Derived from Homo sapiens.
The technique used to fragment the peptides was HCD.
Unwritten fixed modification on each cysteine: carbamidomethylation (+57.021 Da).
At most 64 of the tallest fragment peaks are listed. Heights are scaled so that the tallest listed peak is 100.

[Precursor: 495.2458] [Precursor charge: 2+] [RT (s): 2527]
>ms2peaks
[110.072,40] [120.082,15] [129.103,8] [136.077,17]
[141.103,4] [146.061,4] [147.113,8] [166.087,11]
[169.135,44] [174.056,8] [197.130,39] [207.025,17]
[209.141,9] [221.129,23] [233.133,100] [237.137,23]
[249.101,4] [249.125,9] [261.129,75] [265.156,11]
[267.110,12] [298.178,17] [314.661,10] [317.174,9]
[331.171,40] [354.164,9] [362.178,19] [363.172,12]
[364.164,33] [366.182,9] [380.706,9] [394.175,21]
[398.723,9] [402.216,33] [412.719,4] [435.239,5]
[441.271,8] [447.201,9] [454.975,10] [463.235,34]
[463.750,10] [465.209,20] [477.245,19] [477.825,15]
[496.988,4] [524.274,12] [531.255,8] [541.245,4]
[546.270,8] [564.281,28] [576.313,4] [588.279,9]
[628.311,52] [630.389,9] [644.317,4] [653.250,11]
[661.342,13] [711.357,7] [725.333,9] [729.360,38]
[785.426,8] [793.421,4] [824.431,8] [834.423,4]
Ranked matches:
* M[+15.9949]LTPEHVF [0.99]
Modifications: oxidation on M1
Formula: C45H68N10O13S
Calculated mass: 988.4688 Da
Intensity explained: 63%
Protein: Complement C1s subcomponent (C1S, P09871)
Protein's organism: Homo sapiens
Order not fixed by the main ion series: M1-L2
Annotated peaks:
166.09: y1
265.16: y2
402.22: y3
531.26: y4
628.31: y5
314.66: y5 2+
729.36: y6
261.13: b2
362.18: b3
588.28: b5
725.33: b6
363.17: b6 2+
711.36: y6-H2O
824.43: y7-H2O
412.72: y7-H2O 2+
197.13: b2-CH4SO
298.18: b3-CH4SO
524.27: b5-CH4SO
354.16: b6-H2O 2+
233.13: a2
209.14: internal-HV-CO
237.14: internal-HV
249.10: internal-EH-H2O
267.11: internal-EH
364.16: internal-PEH
366.18: internal-EHV
463.24: internal-PEHV
465.21: internal-TPEH
110.07: imm. H
120.08: imm. F